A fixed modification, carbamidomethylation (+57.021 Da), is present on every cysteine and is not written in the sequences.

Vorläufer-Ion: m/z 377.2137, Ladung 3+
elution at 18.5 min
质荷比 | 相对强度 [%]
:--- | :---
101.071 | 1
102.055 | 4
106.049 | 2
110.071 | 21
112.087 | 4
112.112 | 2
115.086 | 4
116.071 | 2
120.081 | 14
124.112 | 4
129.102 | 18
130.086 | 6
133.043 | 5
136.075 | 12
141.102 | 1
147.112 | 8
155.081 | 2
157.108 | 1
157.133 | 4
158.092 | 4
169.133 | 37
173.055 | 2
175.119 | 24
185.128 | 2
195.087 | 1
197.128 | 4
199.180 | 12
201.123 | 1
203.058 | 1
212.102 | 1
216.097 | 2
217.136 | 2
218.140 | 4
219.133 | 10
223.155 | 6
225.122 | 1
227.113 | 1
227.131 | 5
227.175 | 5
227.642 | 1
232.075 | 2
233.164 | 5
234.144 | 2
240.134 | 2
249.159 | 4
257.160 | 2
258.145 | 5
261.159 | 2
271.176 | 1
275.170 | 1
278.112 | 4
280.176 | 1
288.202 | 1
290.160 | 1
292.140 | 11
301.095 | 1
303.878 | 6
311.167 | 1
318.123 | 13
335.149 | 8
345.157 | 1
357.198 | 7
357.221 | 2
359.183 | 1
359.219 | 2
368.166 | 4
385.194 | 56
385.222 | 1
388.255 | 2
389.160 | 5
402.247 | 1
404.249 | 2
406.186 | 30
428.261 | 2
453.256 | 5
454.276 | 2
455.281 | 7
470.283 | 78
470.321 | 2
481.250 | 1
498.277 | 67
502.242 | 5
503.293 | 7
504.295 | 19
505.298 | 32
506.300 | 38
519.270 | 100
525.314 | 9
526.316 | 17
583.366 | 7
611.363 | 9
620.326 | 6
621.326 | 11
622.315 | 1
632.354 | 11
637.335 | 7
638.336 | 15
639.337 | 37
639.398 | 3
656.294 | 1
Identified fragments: 112.09 imm R-17, 133.04 imm C(cam), 157.11 y(1)-18, 158.09 y(1)-17, 175.12 y(1), 318.12 y(2)-17, 335.15 y(2), 345.16 int(LAC), 357.20 a(4), 368.17 b(4)-17, 385.19 b(4), 389.16 y(3)-17, 406.19 y(3), 470.28 a(5), 481.25 b(5)-17, 498.28 b(5), 502.24 y(4)-17, 519.27 y(4), 583.37 a(6), 611.36 b(6), 632.35 y(5)
Match: RGGNIILACR
Confidence in the match: 99%
Elemental formula: C46H84N18O13S
Calculated mass: 1128.6186 Da
Cleavages seen: 6 of 9
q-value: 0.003
Protein match: Retinol dehydrogenase 13 (RDH13, Q8NBN7)
Protein positions: 61-70
Neutral mass: 1128.619 Da
Stretches of unproven order: R1-N4

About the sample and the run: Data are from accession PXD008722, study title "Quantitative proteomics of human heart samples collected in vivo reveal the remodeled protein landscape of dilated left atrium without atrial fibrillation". The biological source of the sample is Homo sapiens. Sample details: material: right atrium biopsy; clinical group: mitral valve regurgitation; fraction: 6. Cleaved with trypsin. Which instrument and fragmentation? Q Exactive and HCD.